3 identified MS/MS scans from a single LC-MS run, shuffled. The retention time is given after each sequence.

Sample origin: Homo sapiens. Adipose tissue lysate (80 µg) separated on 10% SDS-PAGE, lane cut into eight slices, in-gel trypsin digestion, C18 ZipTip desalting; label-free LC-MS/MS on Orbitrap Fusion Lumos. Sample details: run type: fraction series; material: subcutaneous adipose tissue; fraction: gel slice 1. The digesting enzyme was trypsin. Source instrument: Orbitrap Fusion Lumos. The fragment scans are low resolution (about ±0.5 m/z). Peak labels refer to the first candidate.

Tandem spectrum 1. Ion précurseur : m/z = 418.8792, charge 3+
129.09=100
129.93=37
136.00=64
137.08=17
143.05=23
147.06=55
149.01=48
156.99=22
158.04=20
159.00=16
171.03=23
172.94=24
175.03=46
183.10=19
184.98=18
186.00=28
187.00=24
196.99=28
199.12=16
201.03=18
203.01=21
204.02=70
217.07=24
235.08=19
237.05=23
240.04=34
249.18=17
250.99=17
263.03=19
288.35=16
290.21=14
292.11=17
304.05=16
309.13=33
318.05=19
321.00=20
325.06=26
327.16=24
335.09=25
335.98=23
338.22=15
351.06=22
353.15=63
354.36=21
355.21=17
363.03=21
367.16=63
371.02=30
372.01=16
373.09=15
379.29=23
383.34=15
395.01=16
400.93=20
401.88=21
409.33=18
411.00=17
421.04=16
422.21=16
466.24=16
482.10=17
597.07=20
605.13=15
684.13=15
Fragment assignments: 147.06 -> y1, 204.02 -> y2, 367.16 -> y3, 482.10 -> y4, 597.07 -> y5, 684.13 -> y6, 371.02 -> b3, 129.09 -> y1-H2O, 240.04 -> b2-H2O, 353.15 -> b3-H2O, 466.24 -> b4-H2O, 136.00 -> immonium Y
Matches:
1) EKILSSDDYGK, probability 99%
tR = 48.6 min

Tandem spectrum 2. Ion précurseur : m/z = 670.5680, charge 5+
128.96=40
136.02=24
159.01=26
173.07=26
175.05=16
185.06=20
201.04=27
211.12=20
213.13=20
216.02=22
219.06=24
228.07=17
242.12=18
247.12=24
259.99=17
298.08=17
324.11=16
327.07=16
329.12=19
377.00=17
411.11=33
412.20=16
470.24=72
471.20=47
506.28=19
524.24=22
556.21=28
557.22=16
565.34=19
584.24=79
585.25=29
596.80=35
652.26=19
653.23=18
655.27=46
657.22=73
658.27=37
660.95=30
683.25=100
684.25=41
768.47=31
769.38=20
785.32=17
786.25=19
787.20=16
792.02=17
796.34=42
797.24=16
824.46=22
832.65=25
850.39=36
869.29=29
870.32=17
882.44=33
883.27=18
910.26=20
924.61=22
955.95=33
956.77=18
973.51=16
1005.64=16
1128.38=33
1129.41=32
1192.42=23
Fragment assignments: 175.05 -> y1, 657.22 -> y6, 329.12 -> y6++, 785.32 -> y7, 1192.42 -> y10, 596.80 -> y10++, 660.95 -> y11++, 882.44 -> y15++, 955.95 -> y16++, 1005.64 -> y17++, 584.24 -> b5, 683.25 -> b6, 796.34 -> b7, 506.28 -> b9++, 128.96 -> a1, 556.21 -> a5, 655.27 -> a6, 585.25 -> b5 iso1, 658.27 -> y6 iso1, 684.25 -> b6 iso1, 797.24 -> b7 iso1
Matches:
1) RNTVLVLNTQSLVFVQTDKPM[Oxidation]YKPGQTVR, probability 99%
tR = 98.0 min

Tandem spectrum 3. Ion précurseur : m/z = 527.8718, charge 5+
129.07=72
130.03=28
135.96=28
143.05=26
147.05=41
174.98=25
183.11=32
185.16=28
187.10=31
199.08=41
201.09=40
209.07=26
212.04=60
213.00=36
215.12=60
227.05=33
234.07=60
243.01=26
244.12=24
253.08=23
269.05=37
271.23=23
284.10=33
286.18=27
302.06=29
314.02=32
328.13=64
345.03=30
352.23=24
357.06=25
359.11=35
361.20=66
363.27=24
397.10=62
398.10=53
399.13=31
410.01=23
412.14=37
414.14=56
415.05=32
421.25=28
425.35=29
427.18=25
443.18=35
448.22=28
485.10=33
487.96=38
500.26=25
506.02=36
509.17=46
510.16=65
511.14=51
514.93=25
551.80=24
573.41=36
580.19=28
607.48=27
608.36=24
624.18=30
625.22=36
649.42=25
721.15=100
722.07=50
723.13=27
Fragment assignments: 147.05 -> y1, 363.27 -> y3, 510.16 -> y4, 624.18 -> y5, 721.15 -> y6, 514.93 -> y9++, 129.07 -> y1-H2O, 234.07 -> y2 or a2, 722.07 -> y6 iso1
Matches:
1) M[Oxidation]NNKPLFLHHVIM[Oxidation]HGIPNFESK, probability 98%
tR = 90.6 min